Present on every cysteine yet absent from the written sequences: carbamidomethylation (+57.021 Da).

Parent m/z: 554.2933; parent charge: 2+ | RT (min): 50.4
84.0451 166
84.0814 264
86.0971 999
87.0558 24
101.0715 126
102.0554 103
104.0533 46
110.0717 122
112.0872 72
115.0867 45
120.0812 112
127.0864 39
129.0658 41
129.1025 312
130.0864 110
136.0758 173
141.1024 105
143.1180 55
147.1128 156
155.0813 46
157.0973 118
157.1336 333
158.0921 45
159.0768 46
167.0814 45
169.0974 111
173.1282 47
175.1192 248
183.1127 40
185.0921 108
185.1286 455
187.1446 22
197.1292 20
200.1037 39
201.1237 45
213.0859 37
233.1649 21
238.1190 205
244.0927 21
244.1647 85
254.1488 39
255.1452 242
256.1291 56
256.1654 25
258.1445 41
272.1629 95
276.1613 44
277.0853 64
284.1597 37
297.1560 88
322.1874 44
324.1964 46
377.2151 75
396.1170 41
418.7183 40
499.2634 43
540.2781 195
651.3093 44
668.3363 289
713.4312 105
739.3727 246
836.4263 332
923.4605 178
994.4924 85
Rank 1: LASPAQYTTR - 99%
Modifications: none
Chemical formula: C48H78N14O16
Error: +0.0 ppm
Explained intensity: 68%
From protein: Chymotrypsin-like protease CTRL-1 (CTRL, P40313)
Residues: 127-136
Precursor neutral mass: 1106.572 Da
Stretches of unproven order: none
Labelled peaks:
84.0451 166 Q-NH3 immonium
84.0814 264 ?
86.0971 999 L/I immonium
87.0558 24 ?
101.0715 126 Q immonium
102.0554 103 ?
104.0533 46 ?
110.0717 122 ?
112.0872 72 R-NH3 immonium
115.0867 45 ?
120.0812 112 ?
127.0864 39 ?
129.0658 41 ?
129.1025 312 ?
130.0864 110 ?
136.0758 173 Y immonium
141.1024 105 internal PA-CO
143.1180 55 ?
147.1128 156 ?
155.0813 46 ?
157.0973 118 internal SP-CO
157.1336 333 a2+
158.0921 45 y1-NH3+
159.0768 46 internal AS
167.0814 45 internal SP-H2O
169.0974 111 internal PA
173.1282 47 ?
175.1192 248 y1+
183.1127 40 ?
185.0921 108 internal SP
185.1286 455 b2+
187.1446 22 ?
197.1292 20 ?
200.1037 39 internal AQ
201.1237 45 ?
213.0859 37 ?
233.1649 21 ?
238.1190 205 internal ASP-H2O
244.0927 21 ?
244.1647 85 a3+
254.1488 39 b3-H2O+
255.1452 242 ?
256.1291 56 internal ASP
256.1654 25 ?
258.1445 41 ?
272.1629 95 b3+
276.1613 44 ?
277.0853 64 ?
284.1597 37 ?
297.1560 88 internal PAQ
322.1874 44 ?
324.1964 46 ?
377.2151 75 y3+
396.1170 41 ?
418.7183 40 y7++
499.2634 43 ?
540.2781 195 y4+
651.3093 44 y5-NH3+
668.3363 289 y5+
713.4312 105 ?
739.3727 246 y6+
836.4263 332 y7+
923.4605 178 y8+
994.4924 85 y9+

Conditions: The sample derives from Homo sapiens. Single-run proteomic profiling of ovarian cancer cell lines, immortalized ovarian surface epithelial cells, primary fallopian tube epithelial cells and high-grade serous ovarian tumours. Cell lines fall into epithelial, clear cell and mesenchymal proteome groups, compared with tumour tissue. The sample: material: cell line; strain: OVCAR3. Cleavage enzyme: trypsin. Fragmentation method: HCD.